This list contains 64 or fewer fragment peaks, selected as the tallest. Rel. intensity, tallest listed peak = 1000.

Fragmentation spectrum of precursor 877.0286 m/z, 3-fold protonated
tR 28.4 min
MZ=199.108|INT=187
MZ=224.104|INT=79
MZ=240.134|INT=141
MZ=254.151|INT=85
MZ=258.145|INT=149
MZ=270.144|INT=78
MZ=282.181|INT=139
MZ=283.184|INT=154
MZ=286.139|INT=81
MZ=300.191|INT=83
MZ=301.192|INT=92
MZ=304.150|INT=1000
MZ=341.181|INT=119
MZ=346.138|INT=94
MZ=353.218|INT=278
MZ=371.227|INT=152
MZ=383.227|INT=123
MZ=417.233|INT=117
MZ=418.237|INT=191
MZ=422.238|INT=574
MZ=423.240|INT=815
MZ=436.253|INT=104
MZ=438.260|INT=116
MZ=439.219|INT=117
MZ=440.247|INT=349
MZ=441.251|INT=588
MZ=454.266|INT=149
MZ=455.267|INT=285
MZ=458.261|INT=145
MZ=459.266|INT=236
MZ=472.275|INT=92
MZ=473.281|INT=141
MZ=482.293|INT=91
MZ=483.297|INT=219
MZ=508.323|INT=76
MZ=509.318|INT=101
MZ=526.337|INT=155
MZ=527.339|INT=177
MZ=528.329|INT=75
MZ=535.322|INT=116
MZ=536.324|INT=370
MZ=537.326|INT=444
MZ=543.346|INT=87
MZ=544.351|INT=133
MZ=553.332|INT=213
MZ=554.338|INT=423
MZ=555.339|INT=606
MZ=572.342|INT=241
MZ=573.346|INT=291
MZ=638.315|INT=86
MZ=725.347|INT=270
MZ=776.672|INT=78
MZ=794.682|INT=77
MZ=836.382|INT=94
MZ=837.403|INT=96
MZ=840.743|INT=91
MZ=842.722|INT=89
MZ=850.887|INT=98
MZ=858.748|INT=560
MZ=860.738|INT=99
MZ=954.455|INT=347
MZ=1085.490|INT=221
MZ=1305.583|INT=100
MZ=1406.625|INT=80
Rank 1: DTFEEEC(cam)PGSATGYMTQSAQYEK
Posterior probability: 90%
Lower-ranked matches: none found
Precursor error: +0.3 ppm; Intensity explained: 12%; Backbone bonds with an ion: 7 of 22; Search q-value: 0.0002; Protein: A-kinase anchor protein 4 (AKAP4, A0A8U0MUB6); Neutral mass: 2628.064 Da; Order not shown by the fragments: D1-A11, G13-Y14, T16-Q17, A19-Q20, Y21-K23
Marked peaks: 954.455 y8, 725.347 y6, 1085.490 y9, 258.145 y2-H2O, 439.219 y3, 1305.583 y11, 850.887 y16-H2O++, 346.138 b3-H2O, 836.382 y7-NH3, 638.315 y5, 1406.625 y12

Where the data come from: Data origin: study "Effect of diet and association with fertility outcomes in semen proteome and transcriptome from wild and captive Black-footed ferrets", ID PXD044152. The biological material was derived from Mustela nigripes. Semen from wild and captive black-footed ferrets kept on different diets (wild prairie dog diet, control horsemeat diet, vitamin E supplemented diet, carcass diet) was profiled by proteomics and transcriptomics to explore links between diet, captivity and fertility. For proteomics, semen from animals of the same diet group was pooled because protein amounts were small. Experimental condition: material: semen (pooled by diet group); method: C18 nanoLC 60 min, Orbitrap Exploris 480, data-dependent acquisition. Proteolysis: trypsin.